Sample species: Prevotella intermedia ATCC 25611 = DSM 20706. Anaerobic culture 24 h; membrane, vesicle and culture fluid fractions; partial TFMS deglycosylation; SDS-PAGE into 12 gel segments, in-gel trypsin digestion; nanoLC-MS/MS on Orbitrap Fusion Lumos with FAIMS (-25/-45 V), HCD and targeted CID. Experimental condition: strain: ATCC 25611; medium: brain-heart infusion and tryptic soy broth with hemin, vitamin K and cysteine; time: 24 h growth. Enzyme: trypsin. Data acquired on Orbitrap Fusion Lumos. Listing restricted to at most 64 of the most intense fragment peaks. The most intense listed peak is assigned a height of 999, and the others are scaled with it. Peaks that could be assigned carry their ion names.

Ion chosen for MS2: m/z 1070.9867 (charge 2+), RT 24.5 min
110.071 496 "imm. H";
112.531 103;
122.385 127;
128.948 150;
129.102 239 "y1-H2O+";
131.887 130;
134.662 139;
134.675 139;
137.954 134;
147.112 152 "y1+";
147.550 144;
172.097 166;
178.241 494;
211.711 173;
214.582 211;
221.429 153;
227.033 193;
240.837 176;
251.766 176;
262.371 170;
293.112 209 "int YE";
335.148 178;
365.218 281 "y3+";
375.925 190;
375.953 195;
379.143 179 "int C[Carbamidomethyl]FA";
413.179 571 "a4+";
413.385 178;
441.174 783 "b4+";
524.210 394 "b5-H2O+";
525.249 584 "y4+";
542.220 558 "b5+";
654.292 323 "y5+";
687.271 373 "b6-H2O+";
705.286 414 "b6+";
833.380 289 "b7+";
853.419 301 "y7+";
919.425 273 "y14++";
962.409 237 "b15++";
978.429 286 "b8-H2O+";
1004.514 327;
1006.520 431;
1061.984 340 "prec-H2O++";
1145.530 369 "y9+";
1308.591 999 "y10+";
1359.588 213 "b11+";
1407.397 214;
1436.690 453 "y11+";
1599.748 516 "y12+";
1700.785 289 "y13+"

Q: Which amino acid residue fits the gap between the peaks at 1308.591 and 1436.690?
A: The observed gap, 128.099, agrees with the residue mass of lysine (K), 128.095.

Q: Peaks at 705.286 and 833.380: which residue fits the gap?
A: The residue mass of lysine (K) is 128.095, which matches the gap of 128.094.

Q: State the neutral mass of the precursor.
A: 2139.959 Da [(m/z − 1.00728) × 2].

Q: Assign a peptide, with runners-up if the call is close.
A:
1. STDHTYKYEYAKEC[Carbamidomethyl]FAK	near certain

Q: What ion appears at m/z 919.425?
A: That's y14++ at m/z 919.425, in other words the last 14 residues (HTYKYEYAKECFAK), charge 2+.

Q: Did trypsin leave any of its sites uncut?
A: The chain stayed uncut after K7 and K12, which makes 2.

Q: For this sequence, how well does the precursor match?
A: theoretical_mz=1070.9859; error=+0.8 ppm.

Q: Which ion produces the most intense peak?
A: That peak, m/z 1308.591, is y10+: the last 10 residues (YEYAKECFAK), charge 1+.